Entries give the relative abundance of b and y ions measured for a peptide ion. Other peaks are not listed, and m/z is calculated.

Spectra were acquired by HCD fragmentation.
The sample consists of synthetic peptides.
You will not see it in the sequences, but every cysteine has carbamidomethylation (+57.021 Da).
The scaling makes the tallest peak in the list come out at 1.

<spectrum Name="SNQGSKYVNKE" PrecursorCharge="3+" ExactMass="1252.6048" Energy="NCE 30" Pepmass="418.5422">
<Mz>148.060 202.082 276.155 330.141 390.198 390.716 434.232 462.743 489.267 526.772 583.794 652.330 765.353 780.425 924.479</Mz>
<int>0.45 0.91 0.59 0.12 1.00 0.23 0.24 0.86 0.59 0.35 0.23 0.64 0.05 0.08 0.14</int>
<ann>"y1" "b2" "y2" "b3" "y3" "y6^2" "y7^2" "y8^2" "y4" "y9^2" "y10^2" "y5" "b7" "y6" "y8"</ann>
</spectrum>

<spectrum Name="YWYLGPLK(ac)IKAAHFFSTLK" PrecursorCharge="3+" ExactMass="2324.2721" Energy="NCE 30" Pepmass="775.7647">
<Mz>147.113 260.197 350.150 361.245 513.213 595.345 742.413 821.988 850.498 879.472 907.040 950.509 988.572 1021.547 1081.612 1149.641 1262.726</Mz>
<int>0.05 0.04 0.82 0.03 0.25 0.05 0.08 0.37 0.86 0.07 0.58 0.03 1.00 0.12 0.03 0.12 0.10</int>
<ann>"y1" "y2" "b2" "y3" "b3" "y5" "y6" "y14^2" "y15^2" "y7" "y16^2" "y8" "y17^2" "y9" "y18^2" "y10" "y11"</ann>
</spectrum>

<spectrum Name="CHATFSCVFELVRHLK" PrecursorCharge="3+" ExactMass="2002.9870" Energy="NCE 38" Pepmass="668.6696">
<Mz>147.113 260.197 298.097 352.645 369.134 397.256 470.182 521.314 553.357 617.250 652.425 694.379 704.282 765.509 767.914 818.437 853.956 864.313 894.552 963.381 1041.620 1140.689 1300.719 1387.751</Mz>
<int>0.33 0.17 1.00 0.04 0.39 0.17 0.16 0.04 0.19 0.14 0.26 0.09 0.13 0.35 0.03 0.03 0.05 0.16 0.45 0.14 0.62 0.07 0.04 0.03</int>
<ann>"y1" "y2" "b2" "b6^2" "b3" "y3" "b4" "y8^2" "y4" "b5" "y5" "y11^2" "b6" "y6" "y12^2" "y13^2" "y14^2" "b7" "y7" "b8" "y8" "y9" "y10" "y11"</ann>
</spectrum>

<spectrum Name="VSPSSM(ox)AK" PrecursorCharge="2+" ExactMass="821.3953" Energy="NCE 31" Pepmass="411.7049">
<Mz>147.113 187.108 218.150 318.655 362.171 365.185 452.217 539.249 636.302 723.334</Mz>
<int>0.08 0.25 0.04 1.00 0.04 0.03 0.15 0.46 0.37 0.07</int>
<ann>"y1" "b2" "y2" "y6^2" "y7^2" "y3" "y4" "y5" "y6" "y7"</ann>
</spectrum>